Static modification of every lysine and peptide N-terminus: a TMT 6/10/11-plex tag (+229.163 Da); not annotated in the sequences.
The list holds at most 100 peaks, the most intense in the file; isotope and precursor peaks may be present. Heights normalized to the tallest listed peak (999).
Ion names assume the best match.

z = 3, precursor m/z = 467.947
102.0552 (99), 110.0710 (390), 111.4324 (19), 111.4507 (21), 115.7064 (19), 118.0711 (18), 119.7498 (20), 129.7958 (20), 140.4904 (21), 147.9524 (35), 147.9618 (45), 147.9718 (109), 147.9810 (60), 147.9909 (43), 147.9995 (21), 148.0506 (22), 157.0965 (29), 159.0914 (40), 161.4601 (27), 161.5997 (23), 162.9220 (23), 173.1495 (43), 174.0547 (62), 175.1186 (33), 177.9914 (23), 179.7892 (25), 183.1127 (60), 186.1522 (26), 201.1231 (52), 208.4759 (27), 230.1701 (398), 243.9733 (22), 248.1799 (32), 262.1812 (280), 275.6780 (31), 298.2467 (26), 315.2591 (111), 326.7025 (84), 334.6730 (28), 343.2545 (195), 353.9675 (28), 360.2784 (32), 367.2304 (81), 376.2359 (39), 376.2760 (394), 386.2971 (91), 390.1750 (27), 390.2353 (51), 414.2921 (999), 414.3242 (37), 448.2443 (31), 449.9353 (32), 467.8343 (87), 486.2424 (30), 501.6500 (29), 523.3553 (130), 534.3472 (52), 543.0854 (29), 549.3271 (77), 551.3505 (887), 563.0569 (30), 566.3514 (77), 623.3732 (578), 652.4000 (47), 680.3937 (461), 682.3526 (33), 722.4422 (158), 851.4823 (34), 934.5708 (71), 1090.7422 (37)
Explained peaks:
- 376.2760: y1+
- 566.3514: y2+
- 623.3732: y3+
- 722.4422: y4+
- 851.4823: y5+
- 343.2545: b1+
- 414.2921: b2+
- 551.3505: b3+
- 680.3937: b4+
- 390.2353: b5++
- 549.3271: y2-NH3+
- 315.2591: a1+
- 386.2971: a2+
- 523.3553: a3+
- 652.4000: a4+
- 157.0965: int VG
- 102.0552: imm. E
- 110.0710: imm. H
- 159.0914: imm. W
- 230.1701: whole tag
Assignment: LAHEVGW(kyn)K (prob. 0.90)
Chemical formula: C59[13C]8H106N14[15N]2O16; Monoisotopic mass: 1400.8182 Da; Explained intensity: 71%; Bond coverage: 7 of 7; Source protein: Large ribosomal subunit protein uL13 (RPL13A, Q9XSU0); Species: Canis lupus; Observed mass: 1400.819 Da; Order not fixed by the main ion series: none

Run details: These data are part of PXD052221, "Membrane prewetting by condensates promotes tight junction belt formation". Derived from Canis lupus familiaris. Sample conditions: strain: MDCK-II. Proteolysis: trypsin. The mass spectrometer used for acquisition was Orbitrap Fusion Lumos.